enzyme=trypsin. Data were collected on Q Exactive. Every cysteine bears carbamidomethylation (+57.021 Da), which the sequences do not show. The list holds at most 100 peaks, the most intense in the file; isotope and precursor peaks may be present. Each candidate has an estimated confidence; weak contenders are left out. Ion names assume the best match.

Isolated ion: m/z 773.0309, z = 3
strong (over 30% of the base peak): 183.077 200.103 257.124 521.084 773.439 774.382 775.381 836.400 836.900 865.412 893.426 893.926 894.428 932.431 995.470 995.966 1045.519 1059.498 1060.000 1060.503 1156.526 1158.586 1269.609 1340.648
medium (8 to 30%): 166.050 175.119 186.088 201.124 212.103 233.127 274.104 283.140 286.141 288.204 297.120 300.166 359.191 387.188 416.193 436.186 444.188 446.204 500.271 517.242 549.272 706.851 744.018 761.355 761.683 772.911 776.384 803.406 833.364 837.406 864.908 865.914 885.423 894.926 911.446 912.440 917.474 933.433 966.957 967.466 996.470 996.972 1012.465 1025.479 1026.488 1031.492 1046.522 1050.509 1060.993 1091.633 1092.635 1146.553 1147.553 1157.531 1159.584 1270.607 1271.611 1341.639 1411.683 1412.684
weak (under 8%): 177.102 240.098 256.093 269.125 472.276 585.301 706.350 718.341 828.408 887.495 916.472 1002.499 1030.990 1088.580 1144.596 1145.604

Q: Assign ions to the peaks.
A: 183.08: b2-NH3+ | 186.09: internal QG | 200.10: b2+ | 212.10: internal GGP | 240.10: b3-NH3+ | 257.12: b3+ | 436.19: y3+ | 549.27: y4+ | 706.35: y12++ | 706.85: y12++ isotope | 836.40: y14++ | 836.90: y14++ isotope | 837.41: y14++ 2nd isotope | 864.91: y15++ | 865.41: y15++ isotope | 865.91: y15++ 2nd isotope | 893.43: y16++ | 893.93: y16++ isotope | 894.43: y16++ 2nd isotope | 894.93: y16++ 3rd isotope | 911.45: y7+ | 966.96: y17++ | 967.47: y17++ isotope | 995.47: y18++ | 995.97: y18++ isotope | 996.47: y18++ 2nd isotope | 996.97: y18++ 3rd isotope | 1012.47: b20-H2O++ | 1025.48: y8+ | 1026.49: y8+ isotope | 1030.99: y19++ | 1059.50: y20++ | 1060.00: y20++ isotope | 1060.50: y20++ 2nd isotope | 1156.53: y9+ | 1157.53: y9+ isotope | 1269.61: y10+ | 1270.61: y10+ isotope | 1271.61: y10+ 2nd isotope | 1340.65: y11+ | 1411.68: y12+ | 1412.68: y12+ isotope

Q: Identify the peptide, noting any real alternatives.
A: AQGAGFGGPYAALMNHPQLCEK (very strong, 99%)

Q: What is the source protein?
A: Carboxymuconolactone decarboxylase (F7D13_05450, A0ABX6EGA1, Methylocystis rosea), residues 28 to 49; number of other genes with the same peptide: 1.

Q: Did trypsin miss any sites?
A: Zero missed sites.

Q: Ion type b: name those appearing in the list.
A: b2 and b3.